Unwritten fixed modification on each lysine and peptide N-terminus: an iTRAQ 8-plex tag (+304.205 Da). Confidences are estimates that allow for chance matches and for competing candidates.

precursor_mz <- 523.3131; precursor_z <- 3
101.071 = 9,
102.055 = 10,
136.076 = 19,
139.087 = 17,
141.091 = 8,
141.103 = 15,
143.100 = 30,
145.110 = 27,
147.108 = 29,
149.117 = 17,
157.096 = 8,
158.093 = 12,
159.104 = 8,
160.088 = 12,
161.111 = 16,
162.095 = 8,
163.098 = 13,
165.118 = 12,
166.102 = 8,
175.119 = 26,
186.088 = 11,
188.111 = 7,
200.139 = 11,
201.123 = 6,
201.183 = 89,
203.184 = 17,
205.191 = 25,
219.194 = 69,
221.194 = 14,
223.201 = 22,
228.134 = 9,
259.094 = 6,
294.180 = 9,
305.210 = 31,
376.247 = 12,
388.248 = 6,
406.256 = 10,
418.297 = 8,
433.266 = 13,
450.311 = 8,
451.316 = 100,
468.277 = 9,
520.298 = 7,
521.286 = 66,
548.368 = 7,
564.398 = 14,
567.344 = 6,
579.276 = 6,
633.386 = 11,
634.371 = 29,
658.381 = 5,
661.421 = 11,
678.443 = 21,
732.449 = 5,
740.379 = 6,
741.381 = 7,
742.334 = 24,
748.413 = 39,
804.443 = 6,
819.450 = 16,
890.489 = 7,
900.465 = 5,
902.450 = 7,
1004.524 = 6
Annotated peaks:
mz,ion
305.210,tag ion
406.256,b1
451.316,y1
521.286,b2
564.398,y2
634.371,b3
661.421,y3-NH3
678.443,y3
732.449,y4-NH3
748.413,b4
819.450,b5
890.489,b6
1004.524,b7
Leading candidate: TDLNAANLK, very high
Modifications: only the fixed ones
Theoretical neutral mass: 1566.9191 Da
Precursor mass error: -1.0 ppm
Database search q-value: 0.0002
Order taken from the database: none

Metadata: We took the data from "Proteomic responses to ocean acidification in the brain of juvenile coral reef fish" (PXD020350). The sample originates from Acanthochromis polyacanthus. The study examines how elevated CO2 (short-term, long-term developmental and inter-generational exposure) affects the brain proteome of 5-week-old juvenile spiny damselfish whose parents were either behaviourally sensitive or tolerant to elevated CO2. Pools of three brains per treatment and parental phenotype were labelled with iTRAQ 8-plex, giving two experiments (two family lines) each mixing four CO2 treatments for two parental phenotypes. Recorded for this sample: material: whole brain; time: juvenile, 5 weeks old; extract: protein, tryptic peptides, SCX fractionated; mixed channels: control and elevated CO2 (short-term, long-term, inter-generational) for sensitive and tolerant parental phenotypes. enzyme=trypsin. Spectrometer: Q Exactive HF.